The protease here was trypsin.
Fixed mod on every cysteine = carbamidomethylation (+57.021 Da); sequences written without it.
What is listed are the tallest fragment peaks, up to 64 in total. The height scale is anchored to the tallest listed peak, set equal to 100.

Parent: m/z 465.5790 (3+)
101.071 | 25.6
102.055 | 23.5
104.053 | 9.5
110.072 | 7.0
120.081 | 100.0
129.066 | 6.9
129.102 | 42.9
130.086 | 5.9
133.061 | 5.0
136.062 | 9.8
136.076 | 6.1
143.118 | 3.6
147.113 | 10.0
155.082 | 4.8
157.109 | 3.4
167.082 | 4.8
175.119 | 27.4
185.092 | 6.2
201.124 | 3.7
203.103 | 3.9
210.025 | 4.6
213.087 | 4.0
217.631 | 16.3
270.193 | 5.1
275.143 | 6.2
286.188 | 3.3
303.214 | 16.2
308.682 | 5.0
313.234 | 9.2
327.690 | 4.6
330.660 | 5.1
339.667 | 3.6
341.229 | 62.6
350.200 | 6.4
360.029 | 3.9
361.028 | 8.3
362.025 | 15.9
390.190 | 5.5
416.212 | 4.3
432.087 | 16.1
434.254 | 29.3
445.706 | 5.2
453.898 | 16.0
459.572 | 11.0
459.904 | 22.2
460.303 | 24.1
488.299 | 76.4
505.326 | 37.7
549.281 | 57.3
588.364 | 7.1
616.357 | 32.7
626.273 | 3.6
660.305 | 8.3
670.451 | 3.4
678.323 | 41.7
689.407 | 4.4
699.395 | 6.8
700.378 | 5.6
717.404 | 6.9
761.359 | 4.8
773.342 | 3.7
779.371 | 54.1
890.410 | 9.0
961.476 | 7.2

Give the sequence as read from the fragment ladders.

Given a precursor m/z of 465.5790 and a charge of 3+, the neutral mass equals 1393.715 Da.

y ions in order from the C-terminus, measured from water plus a proton (19.018):
y1 175.119: +156.101 = R
y2 303.214: +128.095 = K
y3 434.254: +131.040 = M
y4 549.281: +115.027 = D
y5 678.323: +129.042 = E
y6 779.371: +101.048 = T
Going from the last y ion to the whole peptide (MH+): 615.35 = unidentified residues

b-ion ladder, read starting at the N-terminus, from a single proton (1.007):
b2 270.193: +269.186 = a gap consistent with L/I + R
b3 341.229: +71.036 = A
b4 488.299: +147.070 = F
b5 616.357: +128.058 = Q
b6 717.404: +101.047 = T
b8 961.476: +244.072 = a gap consistent with D + E, or M(+15.99) + P
Mass difference, last b ion to MH+ minus H2O: 415.24 = unidentified residues

From these steps alone: <gap 269.186>AFQTEDMKR.

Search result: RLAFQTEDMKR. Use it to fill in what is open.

269.186 = RL (calculated 269.185)
Whole peptide: calculated 1393.714 Da, measured 1393.715.

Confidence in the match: firm
Interpreted peaks:
175.119,y1
303.214,y2
434.254,y3
217.631,y3(2+)
549.281,y4
275.143,y4(2+)
678.323,y5
339.667,y5(2+)
779.371,y6
390.190,y6(2+)
270.193,b2
341.229,b3
488.299,b4
616.357,b5
308.682,b5(2+)
717.404,b6
961.476,b8
157.109,y1-H2O
286.188,y2-NH3
330.660,y5-H2O(2+)
761.359,y6-H2O
890.410,y7-NH3
445.706,y7-NH3(2+)
699.395,b6-H2O
700.378,b6-NH3
350.200,b6-H2O(2+)
313.234,a3
460.303,a4
588.364,a5
689.407,a6
459.572,precursor-H2O(3+)
459.904,precursor-NH3(3+)
101.071,imm(Q)
102.055,imm(E)
104.053,imm(M)
120.081,imm(F)